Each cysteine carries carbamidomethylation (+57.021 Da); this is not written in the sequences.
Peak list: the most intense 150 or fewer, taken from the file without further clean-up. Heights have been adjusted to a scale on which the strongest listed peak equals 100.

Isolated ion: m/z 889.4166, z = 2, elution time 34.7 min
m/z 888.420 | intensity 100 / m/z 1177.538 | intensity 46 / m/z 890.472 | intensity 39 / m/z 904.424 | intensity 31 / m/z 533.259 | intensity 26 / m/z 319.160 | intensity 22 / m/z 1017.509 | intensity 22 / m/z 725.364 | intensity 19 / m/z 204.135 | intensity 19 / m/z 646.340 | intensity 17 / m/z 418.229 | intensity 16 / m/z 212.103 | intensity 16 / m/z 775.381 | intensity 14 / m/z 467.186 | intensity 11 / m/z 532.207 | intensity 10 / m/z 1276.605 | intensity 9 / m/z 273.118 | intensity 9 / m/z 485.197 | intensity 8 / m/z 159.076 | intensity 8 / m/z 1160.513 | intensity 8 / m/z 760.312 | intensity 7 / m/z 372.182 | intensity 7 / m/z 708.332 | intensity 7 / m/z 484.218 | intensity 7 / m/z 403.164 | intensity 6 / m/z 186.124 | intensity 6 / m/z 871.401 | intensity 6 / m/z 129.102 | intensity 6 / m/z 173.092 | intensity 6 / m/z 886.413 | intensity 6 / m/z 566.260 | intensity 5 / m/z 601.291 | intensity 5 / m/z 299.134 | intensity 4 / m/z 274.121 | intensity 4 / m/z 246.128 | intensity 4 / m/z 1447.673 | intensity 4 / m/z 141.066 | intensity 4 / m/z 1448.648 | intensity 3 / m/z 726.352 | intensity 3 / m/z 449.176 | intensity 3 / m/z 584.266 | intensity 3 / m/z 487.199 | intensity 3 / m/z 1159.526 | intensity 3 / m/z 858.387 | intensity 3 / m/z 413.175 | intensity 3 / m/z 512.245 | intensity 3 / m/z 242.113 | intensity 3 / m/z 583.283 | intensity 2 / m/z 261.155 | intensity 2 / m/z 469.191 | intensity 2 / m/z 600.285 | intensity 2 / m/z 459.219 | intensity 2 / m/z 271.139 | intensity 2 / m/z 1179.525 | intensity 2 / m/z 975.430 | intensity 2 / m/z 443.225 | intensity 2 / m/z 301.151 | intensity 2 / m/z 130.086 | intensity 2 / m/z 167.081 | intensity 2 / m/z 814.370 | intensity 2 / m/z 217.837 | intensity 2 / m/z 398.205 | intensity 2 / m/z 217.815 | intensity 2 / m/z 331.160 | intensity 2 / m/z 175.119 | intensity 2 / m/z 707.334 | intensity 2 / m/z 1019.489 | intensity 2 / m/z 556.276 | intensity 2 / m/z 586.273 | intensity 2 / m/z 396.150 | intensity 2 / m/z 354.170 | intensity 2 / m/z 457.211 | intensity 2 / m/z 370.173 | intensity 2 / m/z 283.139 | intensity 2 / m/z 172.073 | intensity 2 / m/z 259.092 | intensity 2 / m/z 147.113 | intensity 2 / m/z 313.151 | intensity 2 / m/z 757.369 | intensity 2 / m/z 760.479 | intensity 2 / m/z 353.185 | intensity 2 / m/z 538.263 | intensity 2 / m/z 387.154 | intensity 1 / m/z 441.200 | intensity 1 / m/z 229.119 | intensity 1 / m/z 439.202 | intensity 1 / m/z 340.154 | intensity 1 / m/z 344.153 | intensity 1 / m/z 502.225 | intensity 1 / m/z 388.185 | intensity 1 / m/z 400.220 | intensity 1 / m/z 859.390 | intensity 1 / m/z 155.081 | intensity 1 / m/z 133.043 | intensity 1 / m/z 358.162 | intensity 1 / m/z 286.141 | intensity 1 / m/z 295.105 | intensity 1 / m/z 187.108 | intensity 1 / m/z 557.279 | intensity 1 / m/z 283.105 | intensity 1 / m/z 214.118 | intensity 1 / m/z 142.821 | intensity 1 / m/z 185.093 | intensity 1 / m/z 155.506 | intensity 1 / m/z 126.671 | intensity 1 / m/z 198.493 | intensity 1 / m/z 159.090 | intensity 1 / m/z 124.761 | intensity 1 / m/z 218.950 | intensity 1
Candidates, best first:
1) ASATGNVCIEEIDVDGK - 0.99
Chemical formula: C72H120N20O30S
Monoisotopic mass: 1776.8200 Da
Backbone bonds with an ion: 14 of 16
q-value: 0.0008
From protein: Lamin-B1 (Lmnb1, P14733)
Protein positions: 437-453
Organism: Mus musculus
Precursor neutral mass: 1776.819 Da
Peak annotations:
  147.113 y1
  204.135 y2
  319.160 y3
  418.229 y4
  533.259 y5
  646.340 y6
  775.381 y7
  904.424 y8
  1017.509 y9
  1177.538 y10
  1276.605 y11
  1447.673 y13
  159.076 b2
  331.160 b4
  388.185 b5
  502.225 b6
  601.291 b7
  129.102 y1-H2O
  130.086 y1-NH3
  186.124 y2-H2O
  187.108 y2-NH3
  301.151 y3-H2O
  400.220 y4-H2O
  757.369 y7-H2O
  886.413 y8-H2O
  1159.526 y10-H2O
  1160.513 y10-NH3
  141.066 b2-H2O
  212.103 b3-H2O
  313.151 b4-H2O
  370.173 b5-H2O
  484.218 b6-H2O
  485.197 b6-NH3
  583.283 b7-H2O
  584.266 b7-NH3
  155.081 int AT-H2O
  172.073 int GN
  173.092 int AT
  214.118 int NV
  229.119 int ID
  246.128 int CI-CO
  259.092 int EE
  271.139 int GNV
  273.118 int TGN
  274.121 int CI
  358.162 int EID
  403.164 int CIE
  487.199 int EEID
  532.207 int CIEE
  133.043 immonium C(cam)

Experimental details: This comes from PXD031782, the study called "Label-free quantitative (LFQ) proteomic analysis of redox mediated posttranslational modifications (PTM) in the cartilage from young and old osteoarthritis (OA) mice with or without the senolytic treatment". Organism of origin: Mus musculus. Recorded for this sample: strain: C57BL/6; material: knee joint cartilage; health: osteoarthritis (anterior cruciate ligament transection). Proteins were cut into peptides with trypsin. Mass spectrometer used: Q Exactive HF.